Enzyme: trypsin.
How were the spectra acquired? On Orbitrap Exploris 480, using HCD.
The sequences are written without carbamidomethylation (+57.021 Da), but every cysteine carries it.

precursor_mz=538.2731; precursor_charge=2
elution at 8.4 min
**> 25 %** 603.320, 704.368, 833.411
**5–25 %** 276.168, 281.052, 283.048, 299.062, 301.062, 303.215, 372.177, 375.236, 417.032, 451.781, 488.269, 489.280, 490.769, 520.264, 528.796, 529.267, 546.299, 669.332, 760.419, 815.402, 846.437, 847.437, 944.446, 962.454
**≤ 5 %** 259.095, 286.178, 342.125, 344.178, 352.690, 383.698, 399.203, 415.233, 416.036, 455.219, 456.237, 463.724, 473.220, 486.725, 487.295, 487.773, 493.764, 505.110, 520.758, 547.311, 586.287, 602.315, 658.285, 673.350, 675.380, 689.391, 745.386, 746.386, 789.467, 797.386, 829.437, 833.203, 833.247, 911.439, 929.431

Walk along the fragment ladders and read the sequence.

Neutral precursor mass: 1074.532 Da, from m/z 538.2731 at charge 2+.

From a start of water plus a proton (19.018), the y ions read from the C-terminal end:
y2 276.168: +257.150 = possibly E + K, or R + T (order not shown)
y3 375.236: +99.068 = V
y4 489.280: +114.044 = N
y5 546.299: +57.019 = G
y6 603.320: +57.021 = G
y7 704.368: +101.048 = T
y8 833.411: +129.043 = E
y9 962.454: +129.043 = E
From the final y ion to the full peptide (MH+): 113.08 = L/I

b series, read from the N-terminus, beginning at a proton (1.007):
b 372.177: +371.170 = an unread stretch
b 473.220: +101.043 = T

That gives LEETGGNV(257.150 Da); these steps do not settle the rest. Mass does not tell L from I, so L stands for either.

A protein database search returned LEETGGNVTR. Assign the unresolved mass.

257.150: TR, 257.149 by calculation
Peptide mass: 1074.531 Da (calculated).

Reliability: 99%
Peak identities: 833.41: y8, 704.37: y7, 603.32: y6, 962.45: y9, 529.27: parent-H2O^2, 815.40: y8-H2O, 546.30: y5, 276.17: y2, 944.45: y9-H2O, 372.18: b3, 375.24: y3, 489.28: y4, 352.69: y7^2, 473.22: b4, 259.10: internal EE, 455.22: b4-H2O, 344.18: a3